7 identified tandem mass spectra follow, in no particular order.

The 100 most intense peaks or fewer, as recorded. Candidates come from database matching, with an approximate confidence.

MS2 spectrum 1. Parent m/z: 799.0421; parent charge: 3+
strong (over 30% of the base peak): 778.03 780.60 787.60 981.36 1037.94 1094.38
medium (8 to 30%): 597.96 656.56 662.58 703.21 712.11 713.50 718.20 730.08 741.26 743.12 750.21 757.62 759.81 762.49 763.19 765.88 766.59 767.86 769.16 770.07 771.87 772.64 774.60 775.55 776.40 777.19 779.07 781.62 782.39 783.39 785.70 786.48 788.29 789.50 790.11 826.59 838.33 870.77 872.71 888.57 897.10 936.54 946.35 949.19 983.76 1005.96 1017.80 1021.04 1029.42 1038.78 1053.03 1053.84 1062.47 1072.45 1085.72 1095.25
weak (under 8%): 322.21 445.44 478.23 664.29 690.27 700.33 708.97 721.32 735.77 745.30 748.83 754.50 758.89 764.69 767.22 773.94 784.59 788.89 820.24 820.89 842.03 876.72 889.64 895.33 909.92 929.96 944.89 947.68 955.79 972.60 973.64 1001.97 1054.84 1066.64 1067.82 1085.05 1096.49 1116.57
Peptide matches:
1) AHLIANHDGHQEVM[Oxidation]LGYSDSGK	99%
Monoisotopic mass: 2394.1023 Da
Backbone bonds with an ion: 13 of 21
Explained peaks: {"713.50": "y7", "826.59": "y8", "1072.45": "y10", "762.49": "y14^2", "888.57": "y16^2", "981.36": "y18^2", "1037.94": "y19^2", "1094.38": "y20^2", "322.21": "b3", "1066.64": "b10", "597.96": "b11^2", "662.58": "b12^2", "712.11": "b13^2", "785.70": "b14^2", "842.03": "b15^2", "870.77": "b16^2", "1053.03": "b19^2"}

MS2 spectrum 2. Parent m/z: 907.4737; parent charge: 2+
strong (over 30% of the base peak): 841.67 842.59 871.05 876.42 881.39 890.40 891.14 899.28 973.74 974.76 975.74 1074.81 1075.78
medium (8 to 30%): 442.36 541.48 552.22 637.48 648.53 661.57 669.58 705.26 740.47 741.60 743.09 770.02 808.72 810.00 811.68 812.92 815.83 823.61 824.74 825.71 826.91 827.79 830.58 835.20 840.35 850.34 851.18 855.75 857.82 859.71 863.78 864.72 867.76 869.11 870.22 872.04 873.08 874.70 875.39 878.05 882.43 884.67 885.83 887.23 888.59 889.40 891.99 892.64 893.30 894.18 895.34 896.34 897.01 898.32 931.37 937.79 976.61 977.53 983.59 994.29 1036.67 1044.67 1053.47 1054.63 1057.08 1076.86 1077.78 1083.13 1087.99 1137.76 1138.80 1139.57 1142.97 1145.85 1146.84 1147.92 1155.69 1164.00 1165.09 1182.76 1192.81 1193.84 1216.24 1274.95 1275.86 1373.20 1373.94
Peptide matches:
1) AVELQQATPSEAM[Oxidation]PVVK	90%
Monoisotopic mass: 1812.9292 Da
Backbone bonds with an ion: 6 of 16
Explained peaks: {"442.36": "y4", "876.42": "y8", "973.74": "y9", "1074.81": "y10", "1145.85": "y11", "541.48": "b5", "669.58": "b6", "740.47": "b7", "841.67": "b8", "823.61": "b8-H2O", "1137.76": "b11-NH3", "741.60": "b7 iso1", "842.59": "b8 iso1"}

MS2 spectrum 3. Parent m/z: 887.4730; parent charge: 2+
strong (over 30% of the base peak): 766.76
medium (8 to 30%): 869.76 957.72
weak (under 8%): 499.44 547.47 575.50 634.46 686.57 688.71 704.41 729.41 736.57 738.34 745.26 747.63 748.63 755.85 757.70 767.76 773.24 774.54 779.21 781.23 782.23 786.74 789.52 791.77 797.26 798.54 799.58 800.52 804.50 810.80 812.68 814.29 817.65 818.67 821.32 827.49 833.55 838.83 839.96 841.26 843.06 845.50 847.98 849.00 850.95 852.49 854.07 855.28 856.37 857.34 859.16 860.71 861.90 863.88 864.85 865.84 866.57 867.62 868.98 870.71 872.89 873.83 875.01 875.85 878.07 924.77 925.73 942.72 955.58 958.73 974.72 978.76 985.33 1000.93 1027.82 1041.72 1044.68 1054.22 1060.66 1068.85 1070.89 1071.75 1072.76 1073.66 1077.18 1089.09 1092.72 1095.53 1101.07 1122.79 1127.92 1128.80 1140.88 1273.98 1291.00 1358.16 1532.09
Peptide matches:
1) EIPGSYGLPLLGSISDR	99%
Monoisotopic mass: 1772.9309 Da
Backbone bonds with an ion: 6 of 16
Protein's organism: Selaginella moellendorffii
Explained peaks: {"634.46": "y6", "860.71": "y8", "957.72": "y9", "1127.92": "y11", "1291.00": "y12", "766.76": "y15^2", "817.65": "b8", "757.70": "y15-H2O^2", "799.58": "b8-H2O", "800.52": "b8-H2O iso1", "818.67": "b8 iso1", "861.90": "y8 iso1", "958.73": "y9 iso1", "1128.80": "y11 iso1"}

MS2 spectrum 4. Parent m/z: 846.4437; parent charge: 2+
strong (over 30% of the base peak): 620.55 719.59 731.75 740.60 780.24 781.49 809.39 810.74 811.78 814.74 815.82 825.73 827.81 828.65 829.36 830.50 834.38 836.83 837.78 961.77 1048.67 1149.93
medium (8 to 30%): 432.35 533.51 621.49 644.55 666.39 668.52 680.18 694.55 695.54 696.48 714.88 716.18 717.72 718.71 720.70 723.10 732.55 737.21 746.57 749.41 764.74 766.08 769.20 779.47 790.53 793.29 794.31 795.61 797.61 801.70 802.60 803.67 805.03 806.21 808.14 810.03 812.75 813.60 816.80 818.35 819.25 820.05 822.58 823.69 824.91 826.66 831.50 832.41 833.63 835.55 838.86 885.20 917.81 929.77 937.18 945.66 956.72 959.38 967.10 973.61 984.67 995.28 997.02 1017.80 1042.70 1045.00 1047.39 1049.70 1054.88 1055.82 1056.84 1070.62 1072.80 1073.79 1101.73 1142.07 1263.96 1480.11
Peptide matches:
1) IVTDNTSIEVSTGLSR	99%
Monoisotopic mass: 1690.8737 Da
Backbone bonds with an ion: 9 of 15
Protein's organism: Selaginella moellendorffii
Explained peaks: {"432.35": "y4", "533.51": "y5", "620.55": "y6", "719.59": "y7", "961.77": "y9", "1048.67": "y10", "1149.93": "y11", "1263.96": "y12", "1480.11": "y14", "740.60": "y14^2", "644.55": "b6", "731.75": "b7", "973.61": "b9", "1072.80": "b10", "956.72": "b9-NH3", "1055.82": "b10-NH3", "837.78": "parent-H2O^2", "621.49": "y6 iso1", "720.70": "y7 iso1", "1049.70": "y10 iso1", "1056.84": "b10-NH3 iso1", "1073.79": "b10 iso1"}

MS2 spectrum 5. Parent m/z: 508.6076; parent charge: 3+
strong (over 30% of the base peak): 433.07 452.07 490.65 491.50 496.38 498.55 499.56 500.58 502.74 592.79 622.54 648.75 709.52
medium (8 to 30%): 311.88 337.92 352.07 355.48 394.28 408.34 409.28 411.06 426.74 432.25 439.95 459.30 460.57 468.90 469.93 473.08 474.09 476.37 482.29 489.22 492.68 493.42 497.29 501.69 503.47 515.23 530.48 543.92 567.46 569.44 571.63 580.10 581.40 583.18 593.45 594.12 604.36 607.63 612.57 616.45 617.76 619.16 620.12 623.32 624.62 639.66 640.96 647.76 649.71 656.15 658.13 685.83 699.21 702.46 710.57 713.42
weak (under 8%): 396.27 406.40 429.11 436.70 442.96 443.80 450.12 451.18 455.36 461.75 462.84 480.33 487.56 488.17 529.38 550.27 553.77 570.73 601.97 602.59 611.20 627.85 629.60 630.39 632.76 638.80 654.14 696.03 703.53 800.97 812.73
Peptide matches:
1) VEHAQHLSPGAHLK	99%
Monoisotopic mass: 1522.8005 Da
Backbone bonds with an ion: 6 of 13
Explained peaks: {"622.54": "y6", "709.52": "y7", "355.48": "y7^2", "480.33": "y9^2", "580.10": "y11^2", "648.75": "y12^2", "702.46": "b6", "408.34": "b7^2", "452.07": "b8^2", "502.74": "parent-H2O^3", "703.53": "b6 iso1", "710.57": "y7 iso1"}

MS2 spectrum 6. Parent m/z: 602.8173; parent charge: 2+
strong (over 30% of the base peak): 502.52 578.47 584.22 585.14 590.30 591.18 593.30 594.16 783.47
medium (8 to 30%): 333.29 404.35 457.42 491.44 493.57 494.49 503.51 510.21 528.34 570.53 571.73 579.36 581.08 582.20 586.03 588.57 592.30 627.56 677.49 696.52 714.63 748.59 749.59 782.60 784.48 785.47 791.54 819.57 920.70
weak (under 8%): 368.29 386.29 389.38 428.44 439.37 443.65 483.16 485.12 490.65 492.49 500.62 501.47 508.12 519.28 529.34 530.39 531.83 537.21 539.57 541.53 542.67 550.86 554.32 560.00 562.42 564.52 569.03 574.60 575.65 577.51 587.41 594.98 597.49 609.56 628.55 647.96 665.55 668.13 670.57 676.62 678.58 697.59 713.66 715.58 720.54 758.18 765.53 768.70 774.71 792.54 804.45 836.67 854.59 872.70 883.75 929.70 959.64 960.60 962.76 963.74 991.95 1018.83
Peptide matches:
1) AAAATAAVSSASAR	99%
Monoisotopic mass: 1203.6208 Da
Backbone bonds with an ion: 9 of 13
Protein's organism: Selaginella moellendorffii
Explained peaks: {"333.29": "y3", "404.35": "y4", "491.44": "y5", "578.47": "y6", "677.49": "y7", "748.59": "y8", "819.57": "y9", "920.70": "y10", "457.42": "b6", "528.34": "b7", "627.56": "b8", "714.63": "b9", "872.70": "b11", "959.64": "b12", "368.29": "b5-H2O", "439.37": "b6-H2O", "609.56": "b8-H2O", "696.52": "b9-H2O", "783.47": "b10-H2O", "854.59": "b11-H2O", "594.16": "parent-H2O^2", "492.49": "y5 iso1", "579.36": "y6 iso1", "628.55": "b8 iso1", "678.58": "y7 iso1", "697.59": "b9-H2O iso1", "715.58": "b9 iso1", "749.59": "y8 iso1", "784.48": "b10-H2O iso1", "960.60": "b12 iso1"}

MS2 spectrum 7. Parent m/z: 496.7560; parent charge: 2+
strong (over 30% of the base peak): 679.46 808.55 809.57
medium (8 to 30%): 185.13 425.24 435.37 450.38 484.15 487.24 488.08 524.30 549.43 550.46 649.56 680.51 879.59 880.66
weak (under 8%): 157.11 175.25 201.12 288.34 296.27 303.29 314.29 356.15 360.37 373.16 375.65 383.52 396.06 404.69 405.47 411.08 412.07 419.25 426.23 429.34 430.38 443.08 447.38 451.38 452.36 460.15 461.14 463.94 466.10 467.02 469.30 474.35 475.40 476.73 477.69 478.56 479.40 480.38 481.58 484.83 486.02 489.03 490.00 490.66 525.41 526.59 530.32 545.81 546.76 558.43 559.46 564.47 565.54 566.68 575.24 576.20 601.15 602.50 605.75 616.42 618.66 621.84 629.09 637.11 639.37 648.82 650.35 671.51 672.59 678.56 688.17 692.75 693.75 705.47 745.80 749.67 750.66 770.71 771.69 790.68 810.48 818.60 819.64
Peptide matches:
1) LAEDEFLR	99%
Monoisotopic mass: 991.4975 Da
Backbone bonds with an ion: 7 of 7
Explained peaks: {"175.25": "y1", "288.34": "y2", "435.37": "y3", "564.47": "y4", "679.46": "y5", "808.55": "y6", "879.59": "y7", "185.13": "b2", "314.29": "b3", "429.34": "b4", "558.43": "b5", "705.47": "b6", "818.60": "b7", "296.27": "b3-H2O", "488.08": "parent-H2O^2", "430.38": "b4 iso1", "680.51": "y5 iso1", "809.57": "y6 iso1", "819.64": "b7 iso1", "880.66": "y7 iso1"}

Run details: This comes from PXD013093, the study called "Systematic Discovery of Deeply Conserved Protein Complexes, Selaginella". The sample derives from Selaginella moellendorffii. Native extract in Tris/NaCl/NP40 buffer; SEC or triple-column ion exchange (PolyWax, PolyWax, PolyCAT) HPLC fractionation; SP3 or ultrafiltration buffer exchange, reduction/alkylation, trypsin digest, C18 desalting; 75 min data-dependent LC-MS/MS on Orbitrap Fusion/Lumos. Digestion protease: trypsin. Source instrument: Orbitrap Fusion Lumos. Fragment tolerance: 0.5 m/z.